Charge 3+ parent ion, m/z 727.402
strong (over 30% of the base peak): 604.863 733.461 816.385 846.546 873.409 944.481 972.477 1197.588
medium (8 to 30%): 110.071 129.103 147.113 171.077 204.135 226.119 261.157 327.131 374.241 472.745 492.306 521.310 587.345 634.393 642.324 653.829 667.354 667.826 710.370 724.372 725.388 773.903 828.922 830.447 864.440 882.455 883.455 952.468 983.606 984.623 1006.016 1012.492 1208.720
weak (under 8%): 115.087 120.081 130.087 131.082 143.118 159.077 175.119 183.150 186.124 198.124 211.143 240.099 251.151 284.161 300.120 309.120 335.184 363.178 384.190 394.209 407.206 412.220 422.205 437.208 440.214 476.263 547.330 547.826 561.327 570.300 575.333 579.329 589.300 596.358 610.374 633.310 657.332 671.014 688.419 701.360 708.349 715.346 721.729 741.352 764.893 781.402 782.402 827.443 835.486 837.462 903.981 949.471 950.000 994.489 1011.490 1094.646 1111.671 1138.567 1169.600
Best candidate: SAGSRIEDGVPQHLVLFLGGK
Est. probability: 0.99
Modifications: none
Intensity explained: 64%
Backbone bonds with an ion: 15 of 20
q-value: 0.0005
Source protein: Collagen alpha-3(VI) chain (Col6a3, E9PWQ3)
Position in protein: 1528-1548
Neutral mass: 2179.184 Da
Residues whose order the peaks leave open: S1-A2, G3-E7
Fragment assignments:
110.071  imm. H
120.081  imm. F
129.103  y1-H2O
130.087  y1-NH3
131.082  y3²⁺
147.113  y1
159.077  b2
186.124  y2-H2O
198.124  internal PQ-CO
204.135  y2
226.119  internal PQ
251.151  internal HL
261.157  y3
363.178  internal PQH
374.241  y4
437.208  b9²⁺
476.263  internal PQHL
492.306  y9²⁺
521.310  y5
547.826  y10-NH3²⁺
575.333  internal PQHLV
604.863  y11²⁺
634.393  y6
667.826  b13²⁺
688.419  internal PQHLVL
701.360  b7
721.729  parent-NH3³⁺
724.372  b14²⁺
733.461  y7
764.893  b15-H2O²⁺
773.903  b15²⁺
816.385  b8
830.447  b16²⁺
846.546  y8
873.409  b9
903.981  b17²⁺
944.481  a10
972.477  b10
983.606  y9
1094.646  y10-NH3
1111.671  y10
1169.600  a12
1197.588  b12
1208.720  y11

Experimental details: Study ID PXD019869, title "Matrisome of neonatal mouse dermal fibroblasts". The specimen is from Mus musculus. Experimental condition: material: extracellular matrix deposited by neonatal dermal fibroblasts; genotype: wild type; extract: decellularized matrix, urea solubilized, deglycosylated, Lys-C/trypsin digest. Digestion was done with trypsin. MS/MS acquired on LTQ Orbitrap Velos.